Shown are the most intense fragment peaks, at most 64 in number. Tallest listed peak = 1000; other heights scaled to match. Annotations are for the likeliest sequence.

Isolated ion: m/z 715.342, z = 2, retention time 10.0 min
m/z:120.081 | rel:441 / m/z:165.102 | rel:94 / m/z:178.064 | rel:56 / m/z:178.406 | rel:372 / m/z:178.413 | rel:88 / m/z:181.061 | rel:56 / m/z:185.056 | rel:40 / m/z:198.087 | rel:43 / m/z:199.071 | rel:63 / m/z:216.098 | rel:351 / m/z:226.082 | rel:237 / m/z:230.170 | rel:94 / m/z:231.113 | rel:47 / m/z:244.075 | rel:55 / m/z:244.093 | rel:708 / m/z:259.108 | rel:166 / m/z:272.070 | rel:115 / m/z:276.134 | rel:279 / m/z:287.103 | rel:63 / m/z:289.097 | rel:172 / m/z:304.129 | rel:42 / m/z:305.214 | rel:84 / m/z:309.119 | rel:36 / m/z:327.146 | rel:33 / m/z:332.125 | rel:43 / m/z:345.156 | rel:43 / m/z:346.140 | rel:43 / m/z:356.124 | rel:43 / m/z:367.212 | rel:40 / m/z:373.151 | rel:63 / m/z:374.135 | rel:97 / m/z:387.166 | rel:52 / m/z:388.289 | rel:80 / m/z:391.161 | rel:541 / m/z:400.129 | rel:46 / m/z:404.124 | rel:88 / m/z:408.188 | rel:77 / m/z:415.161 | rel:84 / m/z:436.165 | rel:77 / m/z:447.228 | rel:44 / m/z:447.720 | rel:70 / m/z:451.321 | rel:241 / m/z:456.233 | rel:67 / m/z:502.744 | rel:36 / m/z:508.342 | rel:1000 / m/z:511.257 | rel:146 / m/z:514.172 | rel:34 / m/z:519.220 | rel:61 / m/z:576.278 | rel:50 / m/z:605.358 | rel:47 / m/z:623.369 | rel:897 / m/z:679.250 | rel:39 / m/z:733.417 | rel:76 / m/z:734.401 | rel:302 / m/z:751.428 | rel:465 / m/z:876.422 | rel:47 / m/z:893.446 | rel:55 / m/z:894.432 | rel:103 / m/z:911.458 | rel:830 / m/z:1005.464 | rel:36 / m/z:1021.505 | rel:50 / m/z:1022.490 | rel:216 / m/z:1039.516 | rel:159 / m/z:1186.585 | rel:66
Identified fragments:
Imm-F	120.081
a2	216.098
b2-H2O	226.082
b2	244.093
internal FQ	276.134
internal QC(+57.02)	289.097
tag ion	305.214
y4-H2O++	367.212
b3-H2O	373.151
b3-NH3	374.135
b3	391.161
internal C(+57.02)QD	404.124
internal FQC(+57.02)	436.165
y5-H2O++	447.228
y5-NH3++	447.720
y1	451.321
y5++	456.233
y2	508.342
y6-H2O++	511.257
b4	519.220
y3-H2O	605.358
y3	623.369
b5	679.250
y4-H2O	733.417
y4-NH3	734.401
y4	751.428
y5-H2O	893.446
y5-NH3	894.432
y5	911.458
y6-H2O	1021.505
y6-NH3	1022.490
y6	1039.516
y7	1186.585
Rank 1: NEFQC(+57.02)QDGK(+304.21)
Confidence in the match: 99%
Modifications: carbamidomethylation on C5 and a TMTpro tag on K9; Explained intensity: 79%; Backbone bonds with an ion: 7 of 8; Taxon: Homo sapiens; Precursor neutral mass: 1428.669 Da

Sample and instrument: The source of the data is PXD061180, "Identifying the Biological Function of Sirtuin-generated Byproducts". Derived from Homo sapiens. Recorded for this sample: strain: HCT116; material: cell lysate; extract: soluble fraction after 48-58 °C heat gradient; multiplexed treatments: water control, O-acetyl-ADP-ribose, ADP-ribose, nicotinamide, NAD, AMP (1 mM each). Proteins were digested with trypsin. Peptides were fragmented with HCD and the spectra were recorded on Orbitrap Fusion Lumos.